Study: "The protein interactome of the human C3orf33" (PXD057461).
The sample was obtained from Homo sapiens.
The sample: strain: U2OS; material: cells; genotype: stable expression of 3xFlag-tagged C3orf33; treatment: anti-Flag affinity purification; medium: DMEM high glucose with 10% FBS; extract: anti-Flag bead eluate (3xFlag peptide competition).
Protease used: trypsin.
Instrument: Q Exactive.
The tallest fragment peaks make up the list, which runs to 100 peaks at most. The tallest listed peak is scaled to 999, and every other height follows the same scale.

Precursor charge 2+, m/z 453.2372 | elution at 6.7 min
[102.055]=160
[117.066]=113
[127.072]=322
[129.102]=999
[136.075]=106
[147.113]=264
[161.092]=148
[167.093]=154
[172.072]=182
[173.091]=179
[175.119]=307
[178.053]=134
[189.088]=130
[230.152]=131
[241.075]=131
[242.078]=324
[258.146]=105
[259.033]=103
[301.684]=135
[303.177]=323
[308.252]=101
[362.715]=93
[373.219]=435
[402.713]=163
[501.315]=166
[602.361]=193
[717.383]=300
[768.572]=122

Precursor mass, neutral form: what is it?
Evaluating 2 × (m/z − 1.00728) gives 904.460 Da.

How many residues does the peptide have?
The peptide is 8 residues long.

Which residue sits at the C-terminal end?
Arginine [R].

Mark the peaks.
175.12 y1
373.22 y3
501.32 y4
602.36 y5
301.68 y5++
717.38 y6
402.71 y7++
189.09 b2
161.09 a2

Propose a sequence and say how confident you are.
TSDTKPTR (firm, 99%)

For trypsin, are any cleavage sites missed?
Count: 0.

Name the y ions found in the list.
y1, y3, y4, y5, y6 and y7.